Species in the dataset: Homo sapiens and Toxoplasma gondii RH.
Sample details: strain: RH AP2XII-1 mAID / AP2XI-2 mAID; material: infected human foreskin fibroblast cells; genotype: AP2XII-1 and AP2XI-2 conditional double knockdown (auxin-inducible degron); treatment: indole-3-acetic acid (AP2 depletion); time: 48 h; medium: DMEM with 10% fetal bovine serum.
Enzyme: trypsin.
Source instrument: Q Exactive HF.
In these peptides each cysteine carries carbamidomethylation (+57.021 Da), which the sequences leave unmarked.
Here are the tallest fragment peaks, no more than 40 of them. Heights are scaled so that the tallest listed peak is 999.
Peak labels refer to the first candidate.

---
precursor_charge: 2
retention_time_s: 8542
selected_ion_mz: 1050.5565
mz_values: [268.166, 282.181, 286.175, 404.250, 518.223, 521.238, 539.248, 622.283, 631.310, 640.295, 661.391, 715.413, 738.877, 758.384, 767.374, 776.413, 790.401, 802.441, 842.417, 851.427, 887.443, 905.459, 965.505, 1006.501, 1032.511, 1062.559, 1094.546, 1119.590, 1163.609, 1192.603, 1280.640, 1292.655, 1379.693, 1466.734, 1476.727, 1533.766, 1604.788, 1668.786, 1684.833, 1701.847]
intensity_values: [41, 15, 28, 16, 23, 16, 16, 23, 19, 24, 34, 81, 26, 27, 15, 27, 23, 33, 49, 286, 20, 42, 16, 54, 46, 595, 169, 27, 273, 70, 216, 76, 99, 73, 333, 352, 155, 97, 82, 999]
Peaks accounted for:
268.166 b3-H2O+
282.181 internal LPA
286.175 b3+
539.248 internal PAGPSE
631.310 internal PYSPVS
715.413 y7+
738.877 y14++
758.384 y15-H2O++
767.374 y15++
802.441 y8+
842.417 y17-H2O++
851.427 y17++
965.505 y9+
1062.559 y10+
1163.609 y11+
1280.640 b13-H2O+
1292.655 y12+
1379.693 y13+
1476.727 y14+
1533.766 y15+
1604.788 y16+
1684.833 y17-NH3+
1701.847 y17+
Candidate sequences:
1. VVSLPAGPSETPYSPVSSLGR 99%
Formula: C93H150N24O31
Mass error: +4.1 ppm
Intensity explained: 83%
Cleavages seen: 12 of 20
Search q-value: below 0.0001
Protein match: Putative nucleoporin FG repeat region protein (BN1205_098490, A0A125YJZ0)
Position in protein: 2558-2578
Taxon: Toxoplasma gondii